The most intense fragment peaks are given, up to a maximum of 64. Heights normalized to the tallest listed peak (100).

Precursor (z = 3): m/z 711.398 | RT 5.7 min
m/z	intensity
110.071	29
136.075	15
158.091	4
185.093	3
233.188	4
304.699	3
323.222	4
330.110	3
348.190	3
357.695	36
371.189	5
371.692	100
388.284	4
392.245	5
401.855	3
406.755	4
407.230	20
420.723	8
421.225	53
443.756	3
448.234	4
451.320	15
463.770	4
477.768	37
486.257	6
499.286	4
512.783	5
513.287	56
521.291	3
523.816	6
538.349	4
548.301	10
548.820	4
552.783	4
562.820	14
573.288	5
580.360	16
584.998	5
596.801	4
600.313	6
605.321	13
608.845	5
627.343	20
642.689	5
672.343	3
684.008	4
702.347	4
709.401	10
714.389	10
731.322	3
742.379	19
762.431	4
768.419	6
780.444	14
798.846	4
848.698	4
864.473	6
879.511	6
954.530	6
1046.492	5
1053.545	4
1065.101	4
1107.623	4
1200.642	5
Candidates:
1. [+304.2071]-QDGHVLAVEVAEEK[+304.2071] (confident)
Modifications: a TMTpro tag on the N-terminus and a TMTpro tag on K14
Elemental formula: C81[13C]14H156N20[15N]4O30
Bond coverage: 12 of 13
Protein: Calmin (CLMN, Q96JQ2)
Location: 459-472
Precursor neutral mass: 2131.172 Da
Peaks accounted for:
451.320,y1
580.360,y2
709.401,y3
780.444,y4
879.511,y5
1107.623,y7
548.301,b2
605.321,b3
742.379,b4
371.692,b4^2+
421.225,b5^2+
954.530,b6
477.768,b6^2+
513.287,b7^2+
562.820,b8^2+
627.343,b9^2+
762.431,y4-H2O
110.071,imm H

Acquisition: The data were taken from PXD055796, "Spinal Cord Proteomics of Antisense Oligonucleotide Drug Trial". The origin of the sample is Homo sapiens. Experimental condition: run type: fraction series; material: spinal cord tissue; extract: high-pH reversed-phase peptide fraction; fraction: 55. The proteins underwent trypsin digestion. Spectra were acquired by HCD fragmentation; the instrument was Orbitrap Astral.